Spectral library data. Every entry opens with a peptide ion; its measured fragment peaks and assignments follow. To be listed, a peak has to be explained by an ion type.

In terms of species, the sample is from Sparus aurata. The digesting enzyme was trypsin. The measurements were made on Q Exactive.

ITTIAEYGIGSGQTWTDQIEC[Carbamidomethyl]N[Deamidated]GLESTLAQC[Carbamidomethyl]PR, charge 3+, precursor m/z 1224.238
2092.928;6 <y18>
1991.889;9 <y17>
1859.833;10 <y16-NH3>
1748.790;15 <y15>
1635.711;64 <y14>
1617.702;15 <y14-H2O>
1506.663;48 <y13>
1488.660;10 <y13-H2O>
1346.640;63 <y12>
1328.617;8 <y12-H2O>
1231.611;56 <y11>
1174.591;27 <y10>
1061.504;80 <y9>
1043.489;8 <y9-H2O>
962.518;11 <b9>
944.506;8 <b9-H2O>
932.462;100 <y8>
849.435;18 <b8>
845.432;37 <y7>
831.425;20 <b8-H2O>
774.400;9 <b7-H2O>
744.381;42 <y6>
631.298;91 <y5>
629.348;9 <b6>
611.338;8 <b6-H2O>
560.261;66 <y4>
542.250;4 <y4-H2O>
531.217;5 <int(WTDQ)>
482.295;6 <b5-H2O>
458.226;6 <y8-NH3++>
432.203;84 <y3>
415.218;5 <int(TIAE)>
415.177;9 <y3-NH3>
411.260;12 <b4-H2O>
403.161;6 <int(WTD)>
387.223;12 <int(TTIA)>
345.140;7 <int(TDQ)>
327.130;5 <int(TDQ-H2O)>
316.186;8 <b3>
314.171;4 <int(IAE)>
298.176;31 <b3-H2O>
290.079;5 <int(EC[Carbamidomethyl])>
288.133;8 <int(TW)>
272.172;46 <y2>
255.145;6 <y2-NH3>
Estimated probability: 98%

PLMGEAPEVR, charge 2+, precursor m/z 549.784
888.419;44 <y8>
757.382;20 <y7>
571.319;26 <y5>
500.283;18 <y4>
274.188;22 <y2>
211.144;52 <b2>
183.149;100 <a2>
175.119;22 <y1>
86.097;44 <immonium L/I>
Estimated probability: 99%